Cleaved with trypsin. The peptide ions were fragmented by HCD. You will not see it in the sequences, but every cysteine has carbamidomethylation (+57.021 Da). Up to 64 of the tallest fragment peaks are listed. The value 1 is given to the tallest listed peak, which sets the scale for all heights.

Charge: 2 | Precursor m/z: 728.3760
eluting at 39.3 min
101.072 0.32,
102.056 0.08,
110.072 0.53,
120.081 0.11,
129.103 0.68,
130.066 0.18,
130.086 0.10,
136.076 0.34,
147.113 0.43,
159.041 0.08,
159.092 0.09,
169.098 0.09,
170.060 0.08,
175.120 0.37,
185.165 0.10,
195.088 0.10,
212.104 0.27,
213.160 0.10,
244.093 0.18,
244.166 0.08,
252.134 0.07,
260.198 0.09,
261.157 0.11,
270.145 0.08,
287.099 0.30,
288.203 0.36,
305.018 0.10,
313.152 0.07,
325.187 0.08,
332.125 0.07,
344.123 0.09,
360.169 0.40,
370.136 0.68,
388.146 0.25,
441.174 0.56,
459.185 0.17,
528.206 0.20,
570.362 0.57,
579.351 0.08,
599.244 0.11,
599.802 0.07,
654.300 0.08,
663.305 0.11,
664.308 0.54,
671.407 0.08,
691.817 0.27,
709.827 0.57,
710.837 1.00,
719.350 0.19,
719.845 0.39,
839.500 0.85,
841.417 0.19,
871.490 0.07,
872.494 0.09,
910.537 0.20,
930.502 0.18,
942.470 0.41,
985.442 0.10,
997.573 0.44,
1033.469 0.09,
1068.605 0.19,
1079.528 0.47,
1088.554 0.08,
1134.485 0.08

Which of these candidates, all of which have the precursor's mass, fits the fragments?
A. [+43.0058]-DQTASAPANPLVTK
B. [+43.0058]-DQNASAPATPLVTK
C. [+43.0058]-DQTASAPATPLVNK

(C)

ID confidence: confident, 99%
Explained peaks: 147.113 (y1), 261.157 (y2), 570.362 (y5), 671.407 (y6), 839.500 (y8), 910.537 (y9), 997.573 (y10), 1068.605 (y11), 159.041 (b1), 287.099 (b2), 388.146 (b3), 459.185 (b4), 129.103 (y1-H2O), 130.086 (y1-NH3), 370.136 (b3-H2O), 441.174 (b4-H2O), 528.206 (b5-H2O), 599.244 (b6-H2O), 252.134 (int PAT-H2O), 270.145 (int PAT), 579.351 (int PATPLV), 101.072 (Q immonium)